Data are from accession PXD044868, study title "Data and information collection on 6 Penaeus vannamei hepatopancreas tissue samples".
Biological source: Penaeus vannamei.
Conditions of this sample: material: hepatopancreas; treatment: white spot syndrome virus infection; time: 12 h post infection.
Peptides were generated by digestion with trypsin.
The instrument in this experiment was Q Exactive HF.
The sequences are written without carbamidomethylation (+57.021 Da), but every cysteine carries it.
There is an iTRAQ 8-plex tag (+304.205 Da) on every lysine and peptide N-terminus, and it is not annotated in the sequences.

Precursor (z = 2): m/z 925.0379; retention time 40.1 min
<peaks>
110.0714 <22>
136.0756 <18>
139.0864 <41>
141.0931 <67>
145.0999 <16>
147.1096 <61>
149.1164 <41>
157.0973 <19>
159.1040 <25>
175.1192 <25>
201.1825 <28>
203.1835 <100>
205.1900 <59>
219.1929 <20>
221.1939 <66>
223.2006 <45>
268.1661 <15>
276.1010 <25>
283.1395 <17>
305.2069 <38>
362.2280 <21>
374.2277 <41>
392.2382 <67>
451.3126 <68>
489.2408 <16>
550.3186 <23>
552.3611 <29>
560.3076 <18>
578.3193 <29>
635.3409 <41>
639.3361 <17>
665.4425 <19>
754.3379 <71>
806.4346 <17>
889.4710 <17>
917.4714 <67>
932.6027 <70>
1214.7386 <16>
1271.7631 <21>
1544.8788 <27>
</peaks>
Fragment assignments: 451.31 y1 +K | 552.36 y2 +T | 665.44 y3 +L | 932.60 y6 +PGL | 1214.74 y9 +PGQ | 1271.76 y10 +G | 392.24 b1 +S | 578.32 b2 +W | 635.34 b3 +G | 917.47 b6 +PGQ | 560.31 b2-H2O | 550.32 a2 | 889.47 a6 | 268.17 int PGL | 283.14 int PGQ
Candidate: SWGPGQPGLLTK
Match confidence: almost certain
Elemental formula: C71[13C]14H137N21[15N]2O22
Calculated mass: 1848.0719 Da
Matched intensity: 36%
Backbone bonds with an ion: 7 of 11
Protein: beta-N-acetylhexosaminidase (C7M84_009892, A0A423T5V8)
Organism: Penaeus vannamei
Neutral mass: 1848.061 Da
Order not shown by the fragments: P4-Q6, P7-L9